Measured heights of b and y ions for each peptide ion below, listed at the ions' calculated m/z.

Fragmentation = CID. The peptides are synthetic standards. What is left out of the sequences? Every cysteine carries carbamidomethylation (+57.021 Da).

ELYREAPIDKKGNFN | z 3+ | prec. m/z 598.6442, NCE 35
243.134 2 (b2), 280.129 7 (y2)
290.148 1 (y5++), 346.174 23 (b5++)
354.195 32 (y6++), 381.693 10 (b6++)
406.197 1 (b3), 411.709 14 (y7++)
430.219 25 (b7++), 451.194 10 (y4)
468.251 3 (y8++), 486.761 7 (b8++)
516.777 40 (y9++), 544.275 31 (b9++)
552.296 2 (y10++), 562.298 11 (b4)
579.289 19 (y5), 608.322 2 (b10++)
616.817 3 (y11++), 672.370 12 (b11++)
691.341 55 (b5), 694.868 4 (y12++)
700.880 4 (b12++), 707.383 18 (y6)
757.902 31 (b13++), 762.378 92 (b6)
776.399 49 (y13++), 822.410 91 (y7)
831.436 100 (b14++), 859.431 2 (b7)
935.495 11 (y8), 972.515 13 (b8)
1032.547 14 (y9), 1087.542 37 (b9)
1103.584 1 (y10), 1215.637 2 (b10)

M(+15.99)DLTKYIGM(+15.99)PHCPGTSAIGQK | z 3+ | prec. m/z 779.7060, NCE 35
263.070 6 (b2), 275.171 1 (y2)
302.177 1 (y6++), 303.152 1 (b5++)
332.193 8 (y3), 352.701 2 (y7++)
376.154 14 (b3), 441.225 3 (b7++)
445.277 5 (y4), 477.201 12 (b4)
516.314 2 (y5), 543.254 3 (b9++)
578.282 8 (y11++), 603.346 4 (y6)
605.296 5 (b5), 626.809 27 (y12++)
660.310 16 (b11++), 704.394 6 (y7)
728.837 25 (y14++), 740.325 39 (b12++)
761.415 30 (y8), 768.360 20 (b6)
785.379 3 (y15++), 817.362 6 (b14++)
858.468 100 (y9), 866.911 42 (y16++)
867.886 21 (b15++), 881.444 8 (b7)
911.402 4 (b16++), 930.958 11 (y17++)
938.465 10 (b8), 946.921 9 (b17++)
981.482 25 (y18++), 1003.463 12 (b18++)
1018.499 32 (y10), 1031.973 3 (b19++)
1038.024 1 (y19++), 1085.501 12 (b9)
1096.003 18 (b20++), 1155.557 4 (y11)
1252.610 4 (y12), 1319.612 3 (b11)
1456.667 1 (y14), 1576.696 1 (b13)

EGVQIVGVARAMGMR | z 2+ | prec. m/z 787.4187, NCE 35
286.140 2 (b3), 306.159 1 (y2)
363.181 2 (y3), 414.198 4 (b4)
446.236 1 (y8++), 474.747 3 (y9++)
494.221 3 (y4), 505.293 1 (b10++)
524.281 3 (y10++), 527.282 5 (b5)
565.258 11 (y5), 580.823 3 (y11++)
606.332 1 (b12++), 626.351 3 (b6)
634.843 1 (b13++), 644.852 4 (y12++)
683.372 3 (b7), 694.387 5 (y13++)
700.363 2 (b14++), 721.360 4 (y6)
722.897 100 (y14++), 792.397 2 (y7)
853.478 1 (b9), 891.465 3 (y8)
948.487 6 (y9), 1009.579 5 (b10)
1047.555 4 (y10), 1080.616 2 (b11)
1160.639 1 (y11), 1211.656 4 (b12)
1268.678 2 (b13), 1288.698 1 (y12)
1399.719 14 (b14)

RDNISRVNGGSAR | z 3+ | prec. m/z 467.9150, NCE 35
167.098 1 (y3++), 175.119 25 (y1)
246.156 6 (y2), 250.135 1 (b4++)
272.135 33 (b2), 281.141 2 (y6++)
293.651 5 (b5++), 330.675 1 (y7++)
333.188 5 (y3), 371.701 47 (b6++)
386.178 19 (b3), 390.210 18 (y4)
408.725 6 (y8++), 421.236 5 (b7++)
447.231 52 (y5), 452.241 28 (y9++)
478.257 10 (b8++), 499.262 40 (b4)
506.768 6 (b9++), 508.783 25 (y10++)
535.279 13 (b10++), 561.274 59 (y6)
565.805 100 (y11++), 578.794 68 (b11++)
586.294 15 (b5), 614.313 68 (b12++)
623.318 88 (y12++), 660.342 34 (y7)
742.395 1 (b6), 841.464 1 (b7)
903.476 1 (y9)

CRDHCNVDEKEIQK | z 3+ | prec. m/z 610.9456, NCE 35
216.587 1 (b3++), 259.153 1 (y4++)
275.171 10 (y2), 285.116 7 (b4++)
317.139 3 (b2), 323.200 4 (y5++)
365.131 12 (b5++), 387.721 10 (y6++)
388.255 16 (y3), 422.153 78 (b6++)
432.166 31 (b3), 445.235 6 (y7++)
471.687 65 (b7++), 494.769 7 (y8++)
517.298 19 (y4), 529.201 78 (b8++)
551.791 10 (y9++), 569.225 64 (b4)
593.722 46 (b9++), 631.806 23 (y10++)
645.393 17 (y5), 657.769 15 (b10++)
700.335 44 (y11++), 722.291 15 (b11++)
729.256 8 (b5), 757.849 8 (y12++)
774.436 33 (y6), 778.833 50 (b12++)
842.862 100 (b13++), 843.298 100 (b6)
889.463 64 (y7), 942.367 10 (b7)
988.531 17 (y8), 1057.394 24 (b8)
1102.574 11 (y9), 1186.436 7 (b9)
1262.604 2 (y10), 1314.531 1 (b10)
1443.574 1 (b11)

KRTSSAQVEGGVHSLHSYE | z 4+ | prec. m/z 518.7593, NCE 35
148.060 5 (y1), 158.433 1 (b4+++)
193.629 1 (b3++), 211.122 1 (b6+++)
237.145 1 (b4++), 253.808 2 (b7+++)
268.111 2 (y4++), 285.203 5 (b2)
286.831 2 (b8+++), 311.124 16 (y2)
316.180 15 (b6++), 324.491 8 (y8+++)
324.653 8 (y5++), 329.845 2 (b9+++)
348.853 3 (b10+++), 362.505 8 (y10+++)
380.209 25 (b7++), 386.251 3 (b3)
398.156 10 (y3), 405.519 3 (y11+++)
429.743 22 (b8++), 436.698 29 (y7++)
438.542 18 (y12+++), 446.569 18 (b13+++)
473.283 13 (b4), 475.580 100 (b14+++)
481.228 15 (y13+++), 486.233 24 (y8++)
494.265 20 (b9++), 513.274 5 (b15+++)
522.775 2 (b10++), 535.215 7 (y4)
543.254 39 (y10++), 551.286 15 (b11++)
558.961 45 (b16+++), 560.315 6 (b5)
587.971 77 (b17+++), 596.611 4 (y17+++)
600.820 32 (b12++), 607.775 53 (y11++)
631.352 21 (b6), 642.326 36 (b18+++)
648.299 37 (y5), 657.310 64 (y12++)
669.350 8 (b13++), 712.866 29 (b14++)
721.339 13 (y13++), 735.331 12 (y6)
759.411 10 (b7), 769.408 12 (b15++)
800.374 2 (y15++), 837.937 5 (b16++)
843.890 1 (y16++), 858.479 9 (b8)
872.390 6 (y7), 881.453 1 (b17++)
962.985 1 (b18++), 971.458 1 (y8)
972.464 1 (y18++), 987.522 1 (b9)
1028.480 1 (y9), 1044.543 1 (b10)
1085.501 1 (y10), 1101.565 1 (b11)
1200.633 1 (b12), 1214.544 1 (y11)

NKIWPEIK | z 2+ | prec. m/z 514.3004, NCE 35
147.113 1 (y1), 243.145 31 (b2)
260.197 35 (y2), 320.184 1 (b5++)
356.229 49 (b3), 389.239 2 (y3)
393.231 1 (y6++), 441.248 2 (b7++)
457.279 13 (y7++), 486.292 44 (y4)
542.309 19 (b4), 639.361 2 (b5)
672.372 98 (y5), 768.404 49 (b6)
785.456 100 (y6), 881.488 11 (b7)
913.551 1 (y7)

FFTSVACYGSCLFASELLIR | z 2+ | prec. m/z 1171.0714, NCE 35
401.287 12 (y3), 514.371 19 (y4)
582.292 4 (b5), 611.337 4 (y10++)
643.414 19 (y5), 653.329 2 (b6)
654.853 1 (y11++), 683.363 1 (y12++)
730.446 58 (y6), 764.895 2 (y13++)
801.483 56 (y7), 813.360 6 (b7)
880.429 5 (y15++), 929.963 3 (y16++)
948.551 55 (y8), 976.423 10 (b8)
1024.003 6 (y18++), 1033.445 6 (b9)
1061.635 40 (y9), 1120.477 5 (b10)
1221.666 29 (y10), 1280.507 5 (b11)
1308.698 31 (y11), 1365.719 100 (y12)
1393.592 10 (b12), 1528.783 48 (y13)
1540.660 15 (b13), 1611.697 10 (b14)
1688.813 51 (y14), 1698.729 4 (b15)
1759.851 61 (y15), 1827.772 2 (b16)
1858.919 3 (y16), 1940.856 5 (b17)
1945.951 1 (y17)

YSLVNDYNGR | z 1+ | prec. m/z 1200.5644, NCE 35
346.183 1 (y3), 364.187 1 (b3)
463.255 2 (b4), 509.247 100 (y4)
577.298 1 (b5), 624.274 7 (y5)
692.325 3 (b6), 738.317 5 (y6)
837.385 9 (y7), 855.388 3 (b7)
950.469 10 (y8), 969.431 2 (b8)
1026.453 2 (b9), 1037.501 4 (y9)

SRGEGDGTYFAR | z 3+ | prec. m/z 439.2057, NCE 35
175.119 5 (y1), 197.116 5 (y3++)
244.117 3 (b5++), 244.140 3 (b2)
246.156 19 (y2), 278.648 40 (y4++)
301.162 1 (b3), 301.630 4 (b6++)
329.171 8 (y5++), 330.141 4 (b7++)
357.682 17 (y6++), 380.665 47 (b8++)
393.224 100 (y3), 415.196 4 (y7++)
430.204 38 (b4), 443.706 1 (y8++)
462.196 26 (b9++), 487.226 8 (b5)
535.731 7 (b10++), 536.738 8 (y10++)
556.288 82 (y4), 571.249 5 (b11++)
602.253 14 (b6), 614.789 1 (y11++)
657.336 3 (y5), 659.274 7 (b7)
714.357 1 (y6), 760.322 13 (b8)
829.384 1 (y7), 886.405 1 (y8)
923.385 1 (b9), 1015.448 1 (y9)

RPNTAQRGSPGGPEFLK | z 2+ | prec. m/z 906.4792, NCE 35
254.161 1 (b2), 260.197 1 (y2)
368.204 2 (b3), 407.265 8 (y3)
441.239 3 (b8++), 466.248 2 (y9++)
469.252 4 (b4), 484.755 3 (b9++)
494.759 1 (y10++), 533.281 1 (b10++)
536.308 2 (y4), 540.289 3 (b5)
561.792 5 (b11++), 572.809 4 (y11++)
590.302 6 (b12++), 633.361 12 (y5)
638.829 6 (b13++), 668.347 10 (b6)
672.357 5 (y13++), 690.382 9 (y6)
703.350 100 (b14++), 747.404 16 (y7)
776.884 45 (b15++), 779.902 4 (y15++)
824.449 39 (b7), 828.429 21 (y16++)
844.456 52 (y8), 881.470 11 (b8)
931.488 6 (y9), 968.502 5 (b9)
988.510 27 (y10), 1065.555 15 (b10)
1122.576 8 (b11), 1144.611 7 (y11)
1179.598 12 (b12), 1272.670 4 (y12)
1276.651 3 (b13), 1343.707 11 (y13)
1405.693 1 (b14), 1444.754 9 (y14)
1552.761 2 (b15), 1558.797 13 (y15)
1655.850 12 (y16), 1665.846 4 (b16)

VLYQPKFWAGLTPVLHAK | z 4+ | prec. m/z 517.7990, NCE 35
147.113 1 (y1), 178.108 1 (y3++)
189.792 1 (y5+++), 213.160 27 (b2)
218.150 2 (y2), 222.143 1 (y6+++)
255.825 1 (y7+++), 284.184 3 (y5++)
293.520 2 (y8+++), 312.527 1 (y9+++)
332.711 46 (y6++), 336.206 2 (y10+++)
355.209 5 (y3), 365.218 1 (b6++)
376.223 4 (b3), 383.235 22 (y7++)
398.233 3 (y11+++), 438.753 14 (b7++)
447.256 6 (y12+++), 468.287 23 (y9++)
468.293 23 (y4), 503.806 17 (y10++)
504.282 48 (b4), 522.305 2 (y14+++)
564.991 7 (y15+++), 567.311 6 (b9++)
567.361 6 (y5), 595.821 10 (b10++)
596.846 21 (y11++), 601.334 6 (b5)
617.682 12 (b16+++), 619.345 100 (y16+++)
641.361 4 (b17+++), 652.364 31 (b11++)
657.040 42 (y17+++), 664.414 51 (y6)
670.380 11 (y12++), 702.887 4 (b12++)
729.429 3 (b6), 734.427 1 (y13++)
751.414 1 (b13++), 765.462 8 (y7)
782.954 15 (y14++), 800.948 6 (b14++)
857.490 1 (b15++), 876.498 1 (b7)
878.546 1 (y8), 928.515 1 (y16++)
935.567 2 (y9), 961.538 1 (b17++)
985.057 1 (y17++), 1006.604 1 (y10)
1062.577 1 (b8), 1133.614 1 (b9)
1190.636 2 (b10), 1192.684 2 (y11)
1303.720 1 (b11), 1404.767 1 (b12)

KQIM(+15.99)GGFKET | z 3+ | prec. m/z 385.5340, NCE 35
120.066 11 (y1), 129.084 9 (b2++)
189.105 1 (y3++), 249.108 2 (y2)
257.161 6 (b2), 259.144 100 (b4++)
262.639 7 (y4++), 287.655 14 (b5++)
291.150 9 (y5++), 316.165 34 (b6++)
319.661 14 (y6++), 370.245 82 (b3)
377.203 24 (y3), 389.699 1 (b7++)
393.179 30 (y7++), 449.721 14 (y8++)
453.747 8 (b8++), 513.750 6 (y9++)
517.280 14 (b4), 518.268 86 (b9++)
524.271 51 (y4), 574.302 7 (b5)
581.293 14 (y5), 631.323 5 (b6)
638.314 88 (y6), 778.392 2 (b7)
785.350 1 (y7), 906.487 1 (b8)

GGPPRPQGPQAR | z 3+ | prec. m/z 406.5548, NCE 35
115.050 1 (b2), 175.119 1 (y1)
212.103 5 (b3), 233.132 1 (b5++)
236.137 3 (y4++), 246.156 1 (y2)
264.648 2 (y5++), 281.658 1 (b6++)
309.156 1 (b4), 345.688 6 (b7++)
374.198 4 (b8++), 374.215 4 (y3)
377.204 2 (y7++), 455.254 6 (y8++)
465.257 2 (b5), 471.267 3 (y4)
486.754 1 (b10++), 503.781 100 (y9++)
522.273 1 (b11++), 528.289 4 (y5)
552.307 56 (y10++), 690.368 1 (b7)
747.390 1 (b8), 753.400 1 (y7)